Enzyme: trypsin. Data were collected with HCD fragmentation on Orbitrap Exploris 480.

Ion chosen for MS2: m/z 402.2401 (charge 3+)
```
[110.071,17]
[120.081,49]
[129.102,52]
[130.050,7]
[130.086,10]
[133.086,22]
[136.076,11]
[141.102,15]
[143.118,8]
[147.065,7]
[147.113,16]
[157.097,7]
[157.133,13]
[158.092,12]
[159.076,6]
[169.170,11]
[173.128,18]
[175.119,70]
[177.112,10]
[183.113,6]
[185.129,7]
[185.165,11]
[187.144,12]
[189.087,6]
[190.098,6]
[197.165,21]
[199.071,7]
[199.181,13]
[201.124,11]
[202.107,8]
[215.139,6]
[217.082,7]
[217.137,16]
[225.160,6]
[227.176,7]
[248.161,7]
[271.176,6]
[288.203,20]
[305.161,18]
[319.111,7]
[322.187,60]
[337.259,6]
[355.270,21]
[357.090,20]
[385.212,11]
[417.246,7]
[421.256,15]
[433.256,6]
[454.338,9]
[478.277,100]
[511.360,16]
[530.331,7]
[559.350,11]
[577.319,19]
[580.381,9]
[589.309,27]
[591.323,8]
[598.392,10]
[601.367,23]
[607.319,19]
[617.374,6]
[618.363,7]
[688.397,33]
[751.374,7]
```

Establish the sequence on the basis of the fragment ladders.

From precursor m/z 402.2401 and charge 3+, the neutral mass comes to 1203.698 Da.

The y-ion series, read from the C-terminus, with a start of 19.018 (water plus a proton):
y1 175.119: +156.101 = R
y2 322.187: +147.068 = F
y3 421.256: +99.069 = V
y4 478.277: +57.021 = G
y5 607.319: +129.042 = E
y7 751.374: +144.055 = a gap consistent with G + S
Remainder from the last y ion to MH+: 453.33 = a gap, left open

Reading from the N-terminal end, the b series starts at a proton (1.007):
b 355.270: +354.263 = a gap, left open
b 454.338: +99.068 = V
b 511.360: +57.022 = G
b 598.392: +87.032 = S

So far the sequence reads <gap 354.263>VGSEGVFR, with masses in place of the unread parts.

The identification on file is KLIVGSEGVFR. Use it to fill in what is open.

Gap 354.263 -> KLI (354.263)
Calculated mass 1203.698 Da; observed 1203.698 Da.

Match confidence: confident
Labelled peaks: [(120.081, "immonium F"), (129.102, "VG-CO internal"), (157.097, "VG internal"), (158.092, "y1-NH3"), (175.119, "y1"), (189.087, "SE-CO internal"), (199.071, "SE-H2O internal"), (199.181, "LI-CO internal"), (217.082, "SE internal"), (225.160, "b2-NH3"), (227.176, "LI internal"), (305.161, "y2-NH3"), (322.187, "y2"), (337.259, "b3-H2O"), (355.270, "b3"), (421.256, "y3"), (433.256, "b9-H2O++"), (454.338, "b4"), (478.277, "y4"), (511.360, "b5"), (580.381, "b6-H2O"), (589.309, "y5-H2O"), (598.392, "b6"), (607.319, "y5"), (751.374, "y7")]